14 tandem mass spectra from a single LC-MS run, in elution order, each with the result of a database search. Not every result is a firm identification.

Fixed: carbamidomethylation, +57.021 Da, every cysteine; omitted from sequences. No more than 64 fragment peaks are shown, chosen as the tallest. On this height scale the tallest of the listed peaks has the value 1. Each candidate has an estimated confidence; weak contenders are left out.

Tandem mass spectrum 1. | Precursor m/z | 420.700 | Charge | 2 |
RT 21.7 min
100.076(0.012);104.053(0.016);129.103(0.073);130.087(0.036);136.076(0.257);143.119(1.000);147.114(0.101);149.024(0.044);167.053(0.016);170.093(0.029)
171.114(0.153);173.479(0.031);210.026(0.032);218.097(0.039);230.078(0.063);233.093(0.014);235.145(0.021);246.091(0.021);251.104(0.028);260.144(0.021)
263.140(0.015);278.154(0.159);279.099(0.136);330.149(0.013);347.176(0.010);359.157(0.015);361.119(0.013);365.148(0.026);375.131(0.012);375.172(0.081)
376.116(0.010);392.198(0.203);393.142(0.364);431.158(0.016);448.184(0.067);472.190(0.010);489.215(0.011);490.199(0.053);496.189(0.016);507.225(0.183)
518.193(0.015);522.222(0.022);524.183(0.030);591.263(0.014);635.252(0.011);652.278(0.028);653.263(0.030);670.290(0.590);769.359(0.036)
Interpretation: AVYDNMK [firm]
Peak annotations: y(1) +K (147.114), y(2) +M (278.154), y(3) +N (392.198), y(4) +D (507.225), y(5) +Y (670.290), y(6) +V (769.359), b(2) +AV (171.114), y(1)-H2O (129.103), y(1)-NH3 (130.087), y(2)-H2O (260.144), y(3)-NH3 (375.172), y(4)-H2O (489.215), y(4)-NH3 (490.199), y(5)-H2O (652.278), y(5)-NH3 (653.263), a(2) (143.119), internal NM-CO (218.097), internal DN (230.078), internal VY-CO (235.145), internal NM (246.091), internal YD-CO (251.104), internal VY (263.140), internal YD (279.099), internal DNM (361.119), internal YDN (393.142), internal YDNM (524.183), imm. M (104.053), imm. Y (136.076)

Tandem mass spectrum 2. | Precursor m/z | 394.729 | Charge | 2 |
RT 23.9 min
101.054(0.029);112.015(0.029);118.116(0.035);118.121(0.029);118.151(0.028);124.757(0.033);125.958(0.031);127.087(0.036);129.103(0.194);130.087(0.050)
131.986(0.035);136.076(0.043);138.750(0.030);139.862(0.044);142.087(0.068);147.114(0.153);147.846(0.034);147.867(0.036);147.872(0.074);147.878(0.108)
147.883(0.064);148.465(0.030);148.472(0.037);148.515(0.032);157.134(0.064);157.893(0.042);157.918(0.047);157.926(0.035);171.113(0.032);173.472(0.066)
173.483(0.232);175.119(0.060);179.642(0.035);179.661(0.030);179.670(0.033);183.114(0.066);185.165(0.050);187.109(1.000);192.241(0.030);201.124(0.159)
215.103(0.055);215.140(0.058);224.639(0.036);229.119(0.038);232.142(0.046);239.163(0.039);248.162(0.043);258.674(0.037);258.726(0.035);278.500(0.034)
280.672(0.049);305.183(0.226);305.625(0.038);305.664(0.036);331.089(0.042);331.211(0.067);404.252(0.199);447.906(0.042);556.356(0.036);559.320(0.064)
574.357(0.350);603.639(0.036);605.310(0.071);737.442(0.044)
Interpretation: DVGLVGTK [firm]
Peak annotations: y(1) +K (147.114), y(2) +T (248.162), y(3) +G (305.183), y(4) +V (404.252), y(6) +GL (574.357), b(2) +DV (215.103), y(1)-H2O (129.103), y(1)-NH3 (130.087), a(2) (187.109), internal GL (171.113)

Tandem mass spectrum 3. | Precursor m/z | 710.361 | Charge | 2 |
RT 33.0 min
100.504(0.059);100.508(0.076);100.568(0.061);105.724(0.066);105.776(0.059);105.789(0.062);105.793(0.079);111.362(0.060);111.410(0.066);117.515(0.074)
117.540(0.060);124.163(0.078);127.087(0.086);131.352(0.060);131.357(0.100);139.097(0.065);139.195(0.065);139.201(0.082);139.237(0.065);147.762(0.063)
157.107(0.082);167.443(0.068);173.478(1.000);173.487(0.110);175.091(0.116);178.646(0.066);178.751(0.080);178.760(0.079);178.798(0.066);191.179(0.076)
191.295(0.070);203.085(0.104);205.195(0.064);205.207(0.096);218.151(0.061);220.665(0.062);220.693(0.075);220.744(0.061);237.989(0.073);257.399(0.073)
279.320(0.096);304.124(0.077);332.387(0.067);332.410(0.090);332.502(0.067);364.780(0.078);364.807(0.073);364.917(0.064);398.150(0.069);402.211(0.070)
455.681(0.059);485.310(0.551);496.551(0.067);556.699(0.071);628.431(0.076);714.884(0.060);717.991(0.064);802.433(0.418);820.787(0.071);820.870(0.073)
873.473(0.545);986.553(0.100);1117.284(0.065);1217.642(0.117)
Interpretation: AMSGSIATTDPAVAK [good]
Peak annotations: y(2) +AK (218.151), y(5) +PAV (485.310), y(8) +TTD (802.433), y(9) +A (873.473), y(10) +I (986.553), y(13) +SGS (1217.642), b(2) +AM (203.085), a(2) (175.091)

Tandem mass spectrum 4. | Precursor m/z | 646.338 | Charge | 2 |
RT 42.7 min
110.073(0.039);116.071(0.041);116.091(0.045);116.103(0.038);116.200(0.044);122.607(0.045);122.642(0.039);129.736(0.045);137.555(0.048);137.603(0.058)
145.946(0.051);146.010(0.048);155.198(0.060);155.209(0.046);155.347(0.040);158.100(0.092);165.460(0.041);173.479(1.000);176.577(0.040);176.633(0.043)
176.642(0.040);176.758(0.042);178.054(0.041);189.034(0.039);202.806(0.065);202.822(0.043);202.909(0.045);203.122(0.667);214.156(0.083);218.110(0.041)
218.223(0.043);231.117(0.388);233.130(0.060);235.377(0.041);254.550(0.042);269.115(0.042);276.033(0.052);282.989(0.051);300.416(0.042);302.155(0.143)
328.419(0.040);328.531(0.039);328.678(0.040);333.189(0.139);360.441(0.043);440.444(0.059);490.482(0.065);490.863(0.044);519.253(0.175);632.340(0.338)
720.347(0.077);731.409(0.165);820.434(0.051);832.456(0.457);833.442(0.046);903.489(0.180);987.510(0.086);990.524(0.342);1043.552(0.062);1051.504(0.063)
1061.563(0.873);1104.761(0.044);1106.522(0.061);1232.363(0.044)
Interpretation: MVASATVLADSAR [firm]
Peak annotations: y(3) +SAR (333.189), y(5) +AD (519.253), y(6) +L (632.340), y(7) +V (731.409), y(8) +T (832.456), y(9) +A (903.489), y(10) +S (990.524), y(11) +A (1061.563), b(2) +MV (231.117), b(3) +A (302.155), y(11)-H2O (1043.552), a(2) (203.122)

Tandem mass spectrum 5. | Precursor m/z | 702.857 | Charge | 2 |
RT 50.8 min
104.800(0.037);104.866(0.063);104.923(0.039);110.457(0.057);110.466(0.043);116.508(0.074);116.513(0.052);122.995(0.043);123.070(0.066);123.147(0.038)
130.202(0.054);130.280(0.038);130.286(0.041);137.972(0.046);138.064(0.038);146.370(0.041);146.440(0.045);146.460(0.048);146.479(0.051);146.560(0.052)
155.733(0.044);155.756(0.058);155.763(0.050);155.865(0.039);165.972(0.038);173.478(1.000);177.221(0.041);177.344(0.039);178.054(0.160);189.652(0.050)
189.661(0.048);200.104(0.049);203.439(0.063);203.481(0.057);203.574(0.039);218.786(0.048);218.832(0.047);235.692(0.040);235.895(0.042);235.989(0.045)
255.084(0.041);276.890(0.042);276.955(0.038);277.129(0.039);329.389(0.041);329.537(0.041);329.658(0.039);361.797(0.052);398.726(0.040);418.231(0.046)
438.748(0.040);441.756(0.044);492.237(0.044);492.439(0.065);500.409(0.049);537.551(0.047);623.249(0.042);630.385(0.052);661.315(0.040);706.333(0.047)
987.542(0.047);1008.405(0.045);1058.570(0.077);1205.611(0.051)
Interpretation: AQM(ox)ADEIIVAAEK [good]
Peak annotations: y(4) (418.231), y(6) +IV (630.385), y(9) +DEI (987.542), y(10) +A (1058.570), y(11) +M(ox) (1205.611), b(2) +AQ (200.104)

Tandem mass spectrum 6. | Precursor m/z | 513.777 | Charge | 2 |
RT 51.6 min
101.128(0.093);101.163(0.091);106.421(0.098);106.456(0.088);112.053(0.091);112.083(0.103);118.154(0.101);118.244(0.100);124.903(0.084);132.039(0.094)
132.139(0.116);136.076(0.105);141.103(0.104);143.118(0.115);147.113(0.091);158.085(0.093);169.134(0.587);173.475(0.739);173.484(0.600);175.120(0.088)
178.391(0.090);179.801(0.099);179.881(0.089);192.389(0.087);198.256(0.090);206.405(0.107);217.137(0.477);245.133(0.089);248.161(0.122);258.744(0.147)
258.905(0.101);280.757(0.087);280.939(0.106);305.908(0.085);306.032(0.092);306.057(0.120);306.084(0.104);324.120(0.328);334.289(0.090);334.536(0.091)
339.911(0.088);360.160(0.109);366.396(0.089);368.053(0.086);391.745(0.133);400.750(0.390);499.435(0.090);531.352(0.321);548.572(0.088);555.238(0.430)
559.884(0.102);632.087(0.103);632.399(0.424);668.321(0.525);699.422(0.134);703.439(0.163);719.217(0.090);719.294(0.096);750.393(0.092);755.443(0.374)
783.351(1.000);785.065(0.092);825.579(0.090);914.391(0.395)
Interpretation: (pyro)-QDPATGLLTK [firm]
Peak annotations: y(1) +K (147.113), y(2) +T (248.161), y(5) +GLL (531.352), y(6) +T (632.399), y(7) +A (703.439), y(8)^2+ +P (400.750), b(3) +(pyro)-QDP (324.120), y(8)-H2O^2+ (391.745)
Another precursor seems to contribute: LMDIGCYR/2 at m/z 514.24, with y(1) (175.120), b(2) (245.133), b(3) (360.160), y(4) (555.238), y(5) (668.321), y(6) (783.351), y(7) (914.391)

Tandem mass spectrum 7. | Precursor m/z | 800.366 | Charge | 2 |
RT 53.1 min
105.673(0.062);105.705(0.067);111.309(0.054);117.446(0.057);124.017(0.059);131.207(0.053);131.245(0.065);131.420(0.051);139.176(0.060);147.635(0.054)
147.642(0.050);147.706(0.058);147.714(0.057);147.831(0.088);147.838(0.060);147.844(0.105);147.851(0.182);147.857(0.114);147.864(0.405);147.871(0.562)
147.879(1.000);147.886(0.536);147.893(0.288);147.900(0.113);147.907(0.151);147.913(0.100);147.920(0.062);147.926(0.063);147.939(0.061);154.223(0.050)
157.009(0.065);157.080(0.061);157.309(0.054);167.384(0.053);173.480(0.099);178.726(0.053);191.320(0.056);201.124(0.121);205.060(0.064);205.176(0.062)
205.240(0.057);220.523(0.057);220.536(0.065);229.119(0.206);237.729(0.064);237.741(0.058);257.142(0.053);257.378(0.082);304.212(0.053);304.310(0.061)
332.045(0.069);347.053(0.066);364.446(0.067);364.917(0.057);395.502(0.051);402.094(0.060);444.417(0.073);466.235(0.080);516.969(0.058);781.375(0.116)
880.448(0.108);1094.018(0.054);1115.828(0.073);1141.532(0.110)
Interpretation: DLETTCVSEVMTSK [good]
Peak annotations: y(4) (466.235), y(7) +SEV (781.375), y(8) +V (880.448), y(10) +TC (1141.532), b(2) +DL (229.119), a(2) (201.124)

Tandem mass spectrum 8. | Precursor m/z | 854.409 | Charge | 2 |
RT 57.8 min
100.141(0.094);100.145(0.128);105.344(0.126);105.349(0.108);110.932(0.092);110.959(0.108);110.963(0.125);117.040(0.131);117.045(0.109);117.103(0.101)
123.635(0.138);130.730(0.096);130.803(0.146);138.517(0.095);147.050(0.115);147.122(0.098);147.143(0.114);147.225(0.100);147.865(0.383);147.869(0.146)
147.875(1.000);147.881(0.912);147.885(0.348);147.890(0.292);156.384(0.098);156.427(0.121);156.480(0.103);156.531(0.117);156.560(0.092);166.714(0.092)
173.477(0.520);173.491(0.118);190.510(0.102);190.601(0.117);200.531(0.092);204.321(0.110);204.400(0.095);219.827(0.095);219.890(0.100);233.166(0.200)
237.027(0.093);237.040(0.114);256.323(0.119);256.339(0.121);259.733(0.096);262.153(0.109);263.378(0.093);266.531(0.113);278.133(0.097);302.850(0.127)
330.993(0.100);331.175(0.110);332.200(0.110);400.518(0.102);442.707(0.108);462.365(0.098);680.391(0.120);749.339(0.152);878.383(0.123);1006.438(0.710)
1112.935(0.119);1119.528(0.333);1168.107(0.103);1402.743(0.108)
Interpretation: FLAEQLQECGGNVSR [good]
Peak annotations: y(2) +SR (262.153), y(7) (749.339), y(8) +E (878.383), y(9) +Q (1006.438), b(3) +FLA (332.200), b(9) (1119.528), a(2) (233.166)

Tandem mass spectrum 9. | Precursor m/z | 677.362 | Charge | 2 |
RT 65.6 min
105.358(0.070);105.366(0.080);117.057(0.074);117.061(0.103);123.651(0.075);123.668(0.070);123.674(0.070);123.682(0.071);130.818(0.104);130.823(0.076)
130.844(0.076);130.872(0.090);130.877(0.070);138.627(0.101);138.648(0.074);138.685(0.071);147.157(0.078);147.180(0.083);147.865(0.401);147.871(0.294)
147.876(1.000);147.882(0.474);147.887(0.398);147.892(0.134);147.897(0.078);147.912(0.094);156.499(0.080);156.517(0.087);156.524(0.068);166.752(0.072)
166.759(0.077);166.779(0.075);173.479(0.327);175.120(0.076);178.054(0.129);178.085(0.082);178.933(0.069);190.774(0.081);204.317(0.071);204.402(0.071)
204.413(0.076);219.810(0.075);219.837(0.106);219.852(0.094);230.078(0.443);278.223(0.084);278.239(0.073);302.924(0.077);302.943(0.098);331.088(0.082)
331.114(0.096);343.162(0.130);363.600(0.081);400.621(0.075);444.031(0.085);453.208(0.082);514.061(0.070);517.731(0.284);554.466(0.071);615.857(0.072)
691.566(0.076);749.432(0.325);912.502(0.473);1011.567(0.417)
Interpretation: DNIVYYQALVR [firm]
Peak annotations: y(1) +R (175.120), y(6) (749.432), y(7) +Y (912.502), y(8) +V (1011.567), b(2) +DN (230.078), b(3) +I (343.162)

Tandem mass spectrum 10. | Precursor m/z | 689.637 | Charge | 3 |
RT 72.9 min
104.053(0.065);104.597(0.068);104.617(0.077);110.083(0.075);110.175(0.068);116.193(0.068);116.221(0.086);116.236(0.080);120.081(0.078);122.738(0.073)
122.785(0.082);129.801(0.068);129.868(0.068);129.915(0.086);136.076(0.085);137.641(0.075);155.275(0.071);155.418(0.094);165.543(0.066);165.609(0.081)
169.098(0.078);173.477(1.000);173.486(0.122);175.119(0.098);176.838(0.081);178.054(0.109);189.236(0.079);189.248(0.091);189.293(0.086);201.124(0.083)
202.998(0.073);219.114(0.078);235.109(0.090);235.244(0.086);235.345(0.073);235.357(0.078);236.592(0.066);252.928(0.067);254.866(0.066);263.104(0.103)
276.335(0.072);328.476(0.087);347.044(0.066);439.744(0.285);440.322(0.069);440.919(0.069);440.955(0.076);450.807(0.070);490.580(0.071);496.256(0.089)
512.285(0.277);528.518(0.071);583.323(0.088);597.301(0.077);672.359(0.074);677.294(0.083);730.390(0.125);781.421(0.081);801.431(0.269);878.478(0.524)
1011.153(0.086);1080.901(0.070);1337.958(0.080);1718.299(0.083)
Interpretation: AFSGQCEDYMPAITSAYR [good]
Peak annotations: y(1) +R (175.119), y(4) +SAY (496.256), y(5) +T (597.301), y(7) +AI (781.421), y(8) +P (878.478), y(8)^2+ (439.744), b(2) +AF (219.114), imm. M (104.053), imm. F (120.081), imm. Y (136.076)

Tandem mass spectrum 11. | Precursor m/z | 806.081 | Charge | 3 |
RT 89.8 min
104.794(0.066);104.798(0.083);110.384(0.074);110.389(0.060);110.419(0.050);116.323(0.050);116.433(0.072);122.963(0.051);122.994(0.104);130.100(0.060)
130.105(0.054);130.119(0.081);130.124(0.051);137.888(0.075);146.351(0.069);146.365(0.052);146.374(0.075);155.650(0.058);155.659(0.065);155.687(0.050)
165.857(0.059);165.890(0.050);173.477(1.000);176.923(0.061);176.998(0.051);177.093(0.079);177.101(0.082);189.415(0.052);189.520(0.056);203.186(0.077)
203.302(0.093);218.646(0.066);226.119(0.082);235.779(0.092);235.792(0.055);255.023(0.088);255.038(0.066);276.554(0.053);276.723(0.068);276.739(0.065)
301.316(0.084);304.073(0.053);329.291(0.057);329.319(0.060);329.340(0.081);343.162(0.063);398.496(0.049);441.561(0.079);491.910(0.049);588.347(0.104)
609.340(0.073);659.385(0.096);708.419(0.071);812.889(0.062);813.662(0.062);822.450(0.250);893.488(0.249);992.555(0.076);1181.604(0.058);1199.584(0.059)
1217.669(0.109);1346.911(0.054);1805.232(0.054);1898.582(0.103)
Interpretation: NEVKPALGCTEPGAVAYAASIAAR [good]
Peak annotations: y(6) (588.347), y(7) +A (659.385), y(8) +Y (822.450), y(9) +A (893.488), y(10) +V (992.555), y(13) +PGA (1217.669), y(13)^2+ (609.340), b(3) +NEV (343.162), b(11) (1199.584)

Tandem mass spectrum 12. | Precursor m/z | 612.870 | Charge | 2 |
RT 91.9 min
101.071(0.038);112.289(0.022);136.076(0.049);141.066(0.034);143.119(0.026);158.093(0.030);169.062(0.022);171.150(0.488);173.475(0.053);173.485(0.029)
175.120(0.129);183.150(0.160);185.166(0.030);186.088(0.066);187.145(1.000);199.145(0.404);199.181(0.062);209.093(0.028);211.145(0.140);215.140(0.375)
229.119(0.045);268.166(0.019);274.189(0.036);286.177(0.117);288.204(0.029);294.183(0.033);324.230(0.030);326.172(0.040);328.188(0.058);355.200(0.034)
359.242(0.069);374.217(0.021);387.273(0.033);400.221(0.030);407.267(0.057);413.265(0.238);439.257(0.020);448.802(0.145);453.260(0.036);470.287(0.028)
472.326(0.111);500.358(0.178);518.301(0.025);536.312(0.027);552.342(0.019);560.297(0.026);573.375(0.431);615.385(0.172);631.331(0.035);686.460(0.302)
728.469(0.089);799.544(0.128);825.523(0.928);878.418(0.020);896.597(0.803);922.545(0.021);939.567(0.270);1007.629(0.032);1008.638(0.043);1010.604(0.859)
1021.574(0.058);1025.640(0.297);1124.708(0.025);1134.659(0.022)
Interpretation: TIANPIDLLVR [firm]
Peak annotations: y(1) +R (175.120), y(2) +V (274.189), y(3) +L (387.273), y(4) +L (500.358), y(5) +D (615.385), y(6) +I (728.469), y(7) +P (825.523), y(7)^2+ (413.265), y(8) +N (939.567), y(8)^2+ (470.287), y(9) +A (1010.604), b(2) +TI (215.140), b(3) +A (286.177), b(4) +N (400.221), y(1)-NH3 (158.093), y(8)-NH3 (922.545), b(3)-H2O (268.166), a(2) (187.145), internal PI-CO (183.150), internal AN (186.088), internal PI (211.145), internal ID (229.119), internal PID (326.172), internal PIDL (439.257), internal PIDLL (552.342)
Another precursor seems to contribute: VVEPLITLALR/2 at m/z 612.39, with b(2) (199.145), y(2) (288.204), b(3) (328.188), y(3) (359.242), y(4) (472.326), y(5) (573.375), y(6) (686.460), y(7) (799.544), y(8) (896.597), y(9) (1025.640), y(10) (1124.708)

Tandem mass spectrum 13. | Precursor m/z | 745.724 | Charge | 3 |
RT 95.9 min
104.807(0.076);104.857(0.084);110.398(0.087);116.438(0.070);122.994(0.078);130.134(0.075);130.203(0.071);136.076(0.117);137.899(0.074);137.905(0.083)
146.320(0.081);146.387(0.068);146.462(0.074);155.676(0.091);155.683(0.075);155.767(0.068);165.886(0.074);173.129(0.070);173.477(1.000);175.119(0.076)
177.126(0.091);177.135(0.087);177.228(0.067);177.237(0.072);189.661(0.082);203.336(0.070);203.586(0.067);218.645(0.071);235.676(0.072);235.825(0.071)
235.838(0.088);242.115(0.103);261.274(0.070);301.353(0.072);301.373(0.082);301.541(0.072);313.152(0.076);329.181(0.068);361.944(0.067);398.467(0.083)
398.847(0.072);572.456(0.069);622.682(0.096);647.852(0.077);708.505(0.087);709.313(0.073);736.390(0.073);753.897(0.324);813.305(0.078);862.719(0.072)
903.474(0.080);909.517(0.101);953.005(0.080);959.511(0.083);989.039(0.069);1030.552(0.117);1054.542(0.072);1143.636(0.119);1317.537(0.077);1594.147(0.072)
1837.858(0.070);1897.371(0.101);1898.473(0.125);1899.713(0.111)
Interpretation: GTTAVIADPHEIANVCGLAGLR [good]
Peak annotations: y(1) +R (175.119), y(9) (959.511), y(10) +A (1030.552), y(11) +I (1143.636), y(14)^2+ +PHE (753.897), y(17)^2+ +IAD (903.474), y(18)^2+ +V (953.005), b(3)-H2O (242.115), b(4)-H2O (313.152), b(15)-H2O^2+ (736.390)

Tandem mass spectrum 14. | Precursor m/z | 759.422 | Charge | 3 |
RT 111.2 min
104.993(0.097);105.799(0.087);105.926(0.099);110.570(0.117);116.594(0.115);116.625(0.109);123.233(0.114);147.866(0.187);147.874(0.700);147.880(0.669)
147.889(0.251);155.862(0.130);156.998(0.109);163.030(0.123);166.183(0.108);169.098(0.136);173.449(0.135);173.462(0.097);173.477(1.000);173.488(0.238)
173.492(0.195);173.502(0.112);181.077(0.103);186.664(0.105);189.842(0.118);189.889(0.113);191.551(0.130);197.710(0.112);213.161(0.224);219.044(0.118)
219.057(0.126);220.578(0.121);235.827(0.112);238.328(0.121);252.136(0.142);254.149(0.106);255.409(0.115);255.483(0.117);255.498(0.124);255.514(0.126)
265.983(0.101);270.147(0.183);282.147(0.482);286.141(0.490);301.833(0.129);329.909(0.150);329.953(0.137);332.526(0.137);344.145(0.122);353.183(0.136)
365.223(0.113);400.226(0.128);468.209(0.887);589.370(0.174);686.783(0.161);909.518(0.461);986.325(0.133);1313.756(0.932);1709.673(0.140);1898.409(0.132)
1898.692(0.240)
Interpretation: (pyro)-QAVADIPATLPVDSGVGIVLTTR [tentative]
Peak annotations: y(5) (589.370), y(13) (1313.756), b(3) +(pyro)-QAV (282.147), b(4) +A (353.183), b(5) +D (468.209), a(3) (254.149), internal PAT-H2O (252.136), internal PAT (270.147), internal VAD (286.141)

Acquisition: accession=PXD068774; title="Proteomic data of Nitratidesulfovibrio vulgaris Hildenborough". The biological material was derived from Nitratidesulfovibrio vulgaris str. Hildenborough. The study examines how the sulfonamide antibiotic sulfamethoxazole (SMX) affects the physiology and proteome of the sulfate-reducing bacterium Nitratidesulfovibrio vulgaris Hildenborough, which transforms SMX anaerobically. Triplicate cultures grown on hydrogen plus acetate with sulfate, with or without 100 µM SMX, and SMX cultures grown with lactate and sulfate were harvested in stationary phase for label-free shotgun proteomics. Sample conditions: strain: Hildenborough DSM 644; material: whole cell pellet; treatment: no sulfamethoxazole; dose: 0 µM; medium: hydrogen, acetate, sulfate; time: day 31, late stationary phase; extract: tryptic digest of crude extract. Proteins were proteolysed with trypsin. Instrument and fragmentation method: Orbitrap Fusion, HCD.